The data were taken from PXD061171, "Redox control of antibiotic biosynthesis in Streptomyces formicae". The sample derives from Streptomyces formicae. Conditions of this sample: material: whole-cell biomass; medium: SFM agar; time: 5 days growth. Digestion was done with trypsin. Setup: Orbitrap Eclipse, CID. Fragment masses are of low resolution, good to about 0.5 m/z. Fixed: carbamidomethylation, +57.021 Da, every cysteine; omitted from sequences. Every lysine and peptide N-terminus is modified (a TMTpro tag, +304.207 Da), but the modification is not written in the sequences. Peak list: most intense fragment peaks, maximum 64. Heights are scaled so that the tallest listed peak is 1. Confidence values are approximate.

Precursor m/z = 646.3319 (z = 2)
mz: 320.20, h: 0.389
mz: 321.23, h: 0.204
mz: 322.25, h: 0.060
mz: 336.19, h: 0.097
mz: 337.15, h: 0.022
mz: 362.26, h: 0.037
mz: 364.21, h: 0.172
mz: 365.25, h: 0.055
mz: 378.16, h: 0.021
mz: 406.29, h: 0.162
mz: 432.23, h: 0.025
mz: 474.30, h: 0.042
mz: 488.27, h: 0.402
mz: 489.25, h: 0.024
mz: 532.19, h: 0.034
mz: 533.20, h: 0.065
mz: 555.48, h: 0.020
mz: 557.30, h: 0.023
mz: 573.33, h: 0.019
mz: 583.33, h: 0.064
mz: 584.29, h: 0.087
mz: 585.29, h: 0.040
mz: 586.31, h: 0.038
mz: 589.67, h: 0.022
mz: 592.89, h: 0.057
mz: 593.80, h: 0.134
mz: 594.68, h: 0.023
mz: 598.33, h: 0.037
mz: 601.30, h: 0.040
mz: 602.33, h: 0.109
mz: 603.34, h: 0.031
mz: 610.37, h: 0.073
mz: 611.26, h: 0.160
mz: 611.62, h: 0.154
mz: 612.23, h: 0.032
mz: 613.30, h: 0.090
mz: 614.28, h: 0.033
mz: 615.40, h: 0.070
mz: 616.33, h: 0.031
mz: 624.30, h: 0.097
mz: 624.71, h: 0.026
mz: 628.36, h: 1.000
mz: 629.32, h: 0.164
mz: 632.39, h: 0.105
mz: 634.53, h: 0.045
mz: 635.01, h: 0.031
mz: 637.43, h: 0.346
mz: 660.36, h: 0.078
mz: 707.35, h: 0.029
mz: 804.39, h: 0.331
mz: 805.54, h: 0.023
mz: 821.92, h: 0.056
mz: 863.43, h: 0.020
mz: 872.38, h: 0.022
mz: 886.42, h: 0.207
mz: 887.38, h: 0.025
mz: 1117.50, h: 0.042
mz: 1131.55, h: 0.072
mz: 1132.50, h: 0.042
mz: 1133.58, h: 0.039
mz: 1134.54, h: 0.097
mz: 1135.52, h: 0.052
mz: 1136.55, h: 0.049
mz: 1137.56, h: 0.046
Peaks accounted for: 406.29 -> b(1)+ | 488.27 -> y(4)+ | 489.25 -> y(4)+ isotope | 632.39 -> b(3)+ | 637.43 -> prec-H2O++ | 660.36 -> y(6)+ | 804.39 -> b(5)+ | 805.54 -> b(5)+ isotope | 886.42 -> y(8)+ | 887.38 -> y(8)+ isotope | 1117.50 -> b(8)+
Sequence: TPEGDGQQR - secure, 99%
Mods: only the fixed ones
Calculated mass: 1290.6489 Da
Mass error: +0.3 ppm
Explained intensity: 28%
Backbone bonds with an ion: 4 of 8
Source protein: Methionine ABC transporter ATP-binding protein (KY5_5510c, A0A291QG41)
Location: 227-235
Observed mass: 1290.649 Da
Residues the ladder does not order: P2-E3, G4-D5, G6-Q8